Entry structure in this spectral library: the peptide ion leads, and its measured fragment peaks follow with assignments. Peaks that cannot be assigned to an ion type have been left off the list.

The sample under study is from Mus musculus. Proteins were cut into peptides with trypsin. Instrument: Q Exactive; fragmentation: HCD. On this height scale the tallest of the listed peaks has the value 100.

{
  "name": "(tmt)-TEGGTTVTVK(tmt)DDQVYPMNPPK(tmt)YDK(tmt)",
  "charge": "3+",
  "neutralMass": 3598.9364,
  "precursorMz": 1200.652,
  "msms": [[230.170, 100, "intact tag"], [303.223, 13, "a1"], [331.218, 22, "b1"], [376.276, 23, "y1"], [432.268, 17, "a2"], [460.261, 27, "b2"], [473.292, 12, "y2-H2O"], [574.305, 13, "b4"], [594.364, 71, "y6-H2O²⁺"], [603.369, 5, "y6²⁺"], [636.355, 19, "y3-H2O"], [716.923, 5, "b10²⁺"], [774.434, 20, "b11²⁺"], [774.940, 25, "b11²⁺ isotope"], [776.397, 14, "b6"], [822.949, 12, "b12-H2O²⁺"], [830.460, 5, "internal PPK(tmt)YD"], [831.952, 64, "b12²⁺"], [857.453, 5, "b7-H2O"], [875.468, 12, "b7"], [895.981, 32, "b13²⁺"], [896.481, 39, "b13²⁺ isotope"], [945.517, 20, "b14²⁺"], [946.016, 28, "b14²⁺ isotope"], [1027.043, 17, "b15²⁺"], [1027.544, 27, "b15²⁺ isotope"], [1090.669, 14, "y5-H2O"], [1108.680, 6, "y5"], [1187.720, 49, "y6-H2O"], [1301.766, 5, "y7-H2O"], [1547.859, 5, "b11"]]
}
How sure: 0.99

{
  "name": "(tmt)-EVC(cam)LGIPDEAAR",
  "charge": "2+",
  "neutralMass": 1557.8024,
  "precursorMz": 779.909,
  "msms": [[112.087, 9, "imm R-NH3"], [158.092, 18, "y1-NH3"], [175.119, 61, "y1"], [213.087, 13, "internal PD"], [229.129, 8, "y2-NH3"], [230.170, 100, "intact tag"], [317.193, 18, "y3"], [331.218, 28, "a1"], [342.129, 11, "internal PDE"], [359.213, 61, "b1"], [413.166, 12, "internal PDEA"], [428.227, 8, "y4-H2O"], [430.287, 10, "a2"], [446.236, 64, "y4"], [458.280, 23, "b2"], [590.317, 10, "a3"], [618.312, 26, "b3"], [641.289, 6, "y6-NH3"], [658.315, 18, "y6"], [731.395, 12, "b4"], [771.406, 7, "y7"], [788.418, 48, "b5"], [828.424, 13, "y8"], [873.510, 11, "a6"], [901.503, 23, "b6"], [941.502, 11, "y9"], [1113.583, 5, "b8"], [1200.599, 8, "y11"], [1201.610, 9, "y11 isotope"]]
}
How sure: 0.99

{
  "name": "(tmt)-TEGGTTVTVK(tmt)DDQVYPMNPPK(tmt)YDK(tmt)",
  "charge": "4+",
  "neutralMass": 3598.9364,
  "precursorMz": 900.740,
  "msms": [[136.076, 10, "imm Y"], [230.171, 56, "intact tag"], [303.223, 6, "a1"], [331.218, 10, "b1"], [376.277, 4, "y1"], [432.266, 4, "a2"], [460.261, 17, "b2"], [473.292, 10, "y2-H2O"], [497.311, 4, "y4-H2O²⁺"], [545.837, 19, "y5-H2O²⁺"], [574.303, 4, "b4"], [594.364, 100, "y6-H2O²⁺"], [636.356, 15, "y3-H2O"], [651.386, 11, "y7-H2O²⁺"], [675.352, 7, "b5"], [716.927, 6, "b10²⁺"], [717.428, 9, "b10²⁺ isotope"], [758.390, 7, "b6-H2O"], [774.437, 23, "b11²⁺"], [776.398, 9, "b6"], [831.952, 50, "b12²⁺"], [875.469, 11, "b7"], [895.982, 30, "b13²⁺"], [945.515, 27, "b14²⁺"], [976.513, 6, "b8"], [993.617, 4, "y4-H2O"], [1027.046, 19, "b15²⁺"], [1027.548, 30, "b15²⁺ isotope"], [1075.580, 6, "b9"], [1090.670, 14, "y5-H2O"], [1187.720, 25, "y6-H2O"]]
}
How sure: 0.99